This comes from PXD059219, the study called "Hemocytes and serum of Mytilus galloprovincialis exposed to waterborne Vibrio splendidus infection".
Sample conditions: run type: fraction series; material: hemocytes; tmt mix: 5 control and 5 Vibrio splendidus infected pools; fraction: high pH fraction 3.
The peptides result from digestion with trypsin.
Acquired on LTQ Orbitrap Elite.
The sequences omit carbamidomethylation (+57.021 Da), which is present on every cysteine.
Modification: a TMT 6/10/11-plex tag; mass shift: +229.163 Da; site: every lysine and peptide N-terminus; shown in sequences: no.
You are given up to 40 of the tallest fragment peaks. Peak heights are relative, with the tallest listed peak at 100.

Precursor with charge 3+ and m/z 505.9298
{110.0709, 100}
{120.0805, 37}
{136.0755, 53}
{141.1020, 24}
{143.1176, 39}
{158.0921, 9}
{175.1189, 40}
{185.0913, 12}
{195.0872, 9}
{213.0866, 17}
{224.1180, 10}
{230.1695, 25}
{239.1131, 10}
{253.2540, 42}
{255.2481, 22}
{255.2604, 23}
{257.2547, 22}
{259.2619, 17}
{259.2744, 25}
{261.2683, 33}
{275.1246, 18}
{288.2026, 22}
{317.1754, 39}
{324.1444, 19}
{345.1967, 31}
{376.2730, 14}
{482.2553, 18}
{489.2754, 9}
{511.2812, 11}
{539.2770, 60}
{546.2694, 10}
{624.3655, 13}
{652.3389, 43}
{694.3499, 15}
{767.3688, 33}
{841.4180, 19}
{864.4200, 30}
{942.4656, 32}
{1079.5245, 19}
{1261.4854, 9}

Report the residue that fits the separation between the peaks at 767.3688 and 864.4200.
The gap equals 97.0512 and corresponds to proline (P), which has a residue mass of 97.0528.

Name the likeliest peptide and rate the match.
{"DHGLPDYQSVR": "99%"}

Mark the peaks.
* 175.12 = y1
* 489.28 = y4
* 652.34 = y5
* 767.37 = y6
* 864.42 = y7
* 345.20 = b1
* 482.26 = b2
* 539.28 = b3
* 158.09 = y1-NH3
* 511.28 = a3
* 185.09 = internal-PD-CO
* 195.09 = internal-HG
* 213.09 = internal-PD
* 110.07 = immonium H
* 136.08 = immonium Y
* 230.17 = whole tag